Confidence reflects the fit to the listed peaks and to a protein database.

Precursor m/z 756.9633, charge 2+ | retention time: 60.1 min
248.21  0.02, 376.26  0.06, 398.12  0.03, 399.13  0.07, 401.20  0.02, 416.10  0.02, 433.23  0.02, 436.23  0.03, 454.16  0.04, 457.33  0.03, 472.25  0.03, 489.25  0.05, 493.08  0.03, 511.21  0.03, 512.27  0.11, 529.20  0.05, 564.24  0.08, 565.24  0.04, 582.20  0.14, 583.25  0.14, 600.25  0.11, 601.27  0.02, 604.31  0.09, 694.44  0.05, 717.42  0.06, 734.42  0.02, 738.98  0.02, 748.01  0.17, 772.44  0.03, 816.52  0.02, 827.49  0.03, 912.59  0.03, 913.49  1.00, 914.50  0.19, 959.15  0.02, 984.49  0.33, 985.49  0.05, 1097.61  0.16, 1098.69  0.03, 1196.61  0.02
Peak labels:
- y1, 376.26
- y2, 489.25
- y3, 604.31
- y4, 717.42
- y5, 816.52
- y6, 913.49
- y6++, 457.33
- y7, 984.49
- y8, 1097.61
- y9, 1196.61
- b4, 416.10
- b5, 529.20
- b6, 600.25
- y2-NH3, 472.25
- b4-H2O, 398.12
- b4-NH3, 399.13
- b5-H2O, 511.21
- b5-NH3, 512.27
- b6-H2O, 582.20
- prec-H2O++, 748.01
- b6 13C, 601.27
- y6 13C, 914.50
- y7 13C, 985.49
- y8 13C, 1098.69
Top hit: QSTVLAPVIDLK(+229.16) (confidence 99%)
Formula: C66[13C]4H122N15[15N]O20
Calculated monoisotopic mass: 1511.9126 Da
Bond coverage: 9 of 11
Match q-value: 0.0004
Protein: Splicing factor 45 (RBM17, Q96I25)
Residues: 47-58

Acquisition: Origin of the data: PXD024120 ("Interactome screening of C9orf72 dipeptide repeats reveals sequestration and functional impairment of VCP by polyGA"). The origin of the sample is Homo sapiens. Protein cleavage by trypsin. Acquisition details: instrument Orbitrap Fusion Lumos, fragmentation CID. Expect fragment mass errors of up to 0.5 m/z.